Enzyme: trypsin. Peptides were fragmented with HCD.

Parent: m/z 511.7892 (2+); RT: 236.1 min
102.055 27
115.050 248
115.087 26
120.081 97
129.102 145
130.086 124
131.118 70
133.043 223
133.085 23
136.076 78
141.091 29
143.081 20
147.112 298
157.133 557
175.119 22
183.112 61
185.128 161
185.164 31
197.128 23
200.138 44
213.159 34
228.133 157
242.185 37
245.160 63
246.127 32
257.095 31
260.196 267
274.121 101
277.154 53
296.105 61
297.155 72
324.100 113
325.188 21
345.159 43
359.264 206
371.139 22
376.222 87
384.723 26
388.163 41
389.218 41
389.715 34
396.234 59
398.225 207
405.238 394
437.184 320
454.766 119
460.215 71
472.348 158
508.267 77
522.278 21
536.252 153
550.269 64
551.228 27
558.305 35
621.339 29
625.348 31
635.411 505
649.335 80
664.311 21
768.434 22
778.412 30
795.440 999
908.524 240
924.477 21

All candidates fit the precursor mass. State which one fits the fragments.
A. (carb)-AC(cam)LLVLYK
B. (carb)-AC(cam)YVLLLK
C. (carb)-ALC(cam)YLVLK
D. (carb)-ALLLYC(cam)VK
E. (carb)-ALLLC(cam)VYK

Select C ((carb)-ALC(cam)YLVLK). Matched b and y ions by option: 6 for A, 5 for B, 14 for C, 7 for D and 7 for E.

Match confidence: very high, 99%
Labelled peaks: y6 = 795.440, y5 = 635.411, internal LC(cam)Y = 437.184, y1 = 147.112, y2 = 260.196, b1 = 115.050, y7 = 908.524, C(cam) immonium = 133.043, y6(2+) = 398.225, y3 = 359.264, y4 = 472.348, b2 = 228.133, internal C(cam)YLV = 536.252, y1-H2O = 129.102, y1-NH3 = 130.086, y7(2+) = 454.766, internal C(cam)Y = 324.100, internal LC(cam) = 274.121, internal YLV = 376.222, Y immonium = 136.076, internal LC(cam)YL = 550.269, internal C(cam)Y-CO = 296.105, internal YL = 277.154, a2 = 200.138, b3 = 388.163, y2-H2O = 242.185, y6-NH3(2+) = 389.715, internal LV = 213.159, internal LC(cam)-CO = 246.127, internal LV-CO = 185.164, y6-NH3 = 778.412, b4 = 551.228, b5 = 664.311